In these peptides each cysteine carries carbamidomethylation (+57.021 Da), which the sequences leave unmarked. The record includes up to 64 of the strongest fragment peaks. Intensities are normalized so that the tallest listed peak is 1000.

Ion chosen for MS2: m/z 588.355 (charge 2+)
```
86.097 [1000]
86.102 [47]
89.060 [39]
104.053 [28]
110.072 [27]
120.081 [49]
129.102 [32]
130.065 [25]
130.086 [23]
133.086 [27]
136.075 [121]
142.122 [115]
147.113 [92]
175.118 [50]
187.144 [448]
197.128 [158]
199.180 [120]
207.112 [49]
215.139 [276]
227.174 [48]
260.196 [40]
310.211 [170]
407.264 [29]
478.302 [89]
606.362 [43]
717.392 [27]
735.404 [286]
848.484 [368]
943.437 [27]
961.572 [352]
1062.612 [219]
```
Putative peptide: ITLLEQAFLK
Certainty: high
PTMs: none
Calculated mass: 1174.6962 Da
Matched intensity: 87%
Bond coverage: 9 of 9
Source protein: Karst (NEZAVI_LOCUS11437, A0A9P0MU59)
Organism: Nezara viridula
Residues whose order the peaks leave open: none
Ion assignments:
86.097	L/I immonium
120.081	F immonium
129.102	y1-H2O+
130.086	y1-NH3+
147.113	y1+
187.144	a2+
197.128	b2-H2O+
199.180	LL-CO internal
215.139	b2+
227.174	LL internal
260.196	y2+
310.211	b3-H2O+
407.264	y3+
478.302	y4+
606.362	y5+
717.392	y6-H2O+
735.404	y6+
848.484	y7+
961.572	y8+
1062.612	y9+

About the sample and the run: The sample derives from Nezara viridula. Sample details: material: salivary glands; sex and stage: mature female; extract: soluble protein extract, trypsin digest. The digestion used trypsin. Tandem mass spectra were obtained on Q Exactive Plus.